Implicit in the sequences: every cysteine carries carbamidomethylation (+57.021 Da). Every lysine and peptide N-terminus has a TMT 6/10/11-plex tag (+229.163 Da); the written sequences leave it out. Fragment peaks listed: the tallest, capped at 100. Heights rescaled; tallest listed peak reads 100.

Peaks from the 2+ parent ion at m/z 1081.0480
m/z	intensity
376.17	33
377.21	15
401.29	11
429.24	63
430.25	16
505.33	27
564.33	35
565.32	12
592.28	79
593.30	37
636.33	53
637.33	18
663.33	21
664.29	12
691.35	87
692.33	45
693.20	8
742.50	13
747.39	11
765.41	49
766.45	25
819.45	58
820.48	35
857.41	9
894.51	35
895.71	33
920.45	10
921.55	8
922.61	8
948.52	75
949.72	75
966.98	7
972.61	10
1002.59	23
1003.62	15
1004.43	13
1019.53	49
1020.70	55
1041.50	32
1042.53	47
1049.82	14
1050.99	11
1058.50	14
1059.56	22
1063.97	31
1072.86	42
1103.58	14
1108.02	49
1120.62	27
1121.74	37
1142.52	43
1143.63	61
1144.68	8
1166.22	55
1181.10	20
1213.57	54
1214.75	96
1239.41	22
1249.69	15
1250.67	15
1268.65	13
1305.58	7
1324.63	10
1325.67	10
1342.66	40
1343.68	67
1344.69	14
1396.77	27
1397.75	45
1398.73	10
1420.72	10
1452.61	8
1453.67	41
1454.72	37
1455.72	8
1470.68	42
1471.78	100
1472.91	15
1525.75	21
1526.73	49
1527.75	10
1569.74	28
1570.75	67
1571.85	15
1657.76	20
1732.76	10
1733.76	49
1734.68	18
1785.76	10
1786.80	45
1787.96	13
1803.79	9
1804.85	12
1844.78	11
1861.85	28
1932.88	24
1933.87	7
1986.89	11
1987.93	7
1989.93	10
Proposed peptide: AQYVQEATFEEMEK (almost certain)
Error: -0.0 ppm
Share of listed intensity explained: 44%
Bonds covered: 12 of 13
Source protein: Afamin (AFM, P43652)
Protein positions: 52-65
Protein's organism: Homo sapiens
Specificity: one end was not made by the enzyme
Matched peaks:
ion	m/z
y(1)	376.17
y(2)	505.33
y(3)	636.33
y(4)	765.41
y(5)	894.51
y(6)	1041.50
y(7)	1142.52
y(8)	1213.57
y(9)	1342.66
y(10)	1470.68
y(11)	1569.74
y(12)	1732.76
b(2)	429.24
b(3)	592.28
b(4)	691.35
b(5)	819.45
b(6)	948.52
b(7)	1019.53
b(8)	1120.62
b(10)	1396.77
b(11)	1525.75
b(13)	1785.76
y(4)-H2O	747.39
y(9)-H2O	1324.63
y(9)-NH3	1325.67
y(10)-H2O	1452.61
b(8)-NH3	1103.58
b(9)-H2O	1249.69
b(9)-NH3	1250.67
a(2)	401.29
a(3)	564.33
a(4)	663.33
a(6)	920.45
b(2)+i	430.25
b(3)+i	593.30
y(3)+i	637.33
b(4)+i	692.33
y(4)+i	766.45
b(5)+i	820.48

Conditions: The sample was obtained from Homo sapiens. Recorded for this sample: material: bronchoalveolar lavage fluid supernatant; mixed groups: active TB pretreatment and end of treatment in one TMT set; extract: albumin and IgG depleted, C18 StageTip fractionated peptides; fraction: fraction 3. Proteins were cut into peptides with trypsin. MS2 spectra: CID, acquired on Orbitrap Fusion Lumos. Fragment tolerance: 0.5 m/z.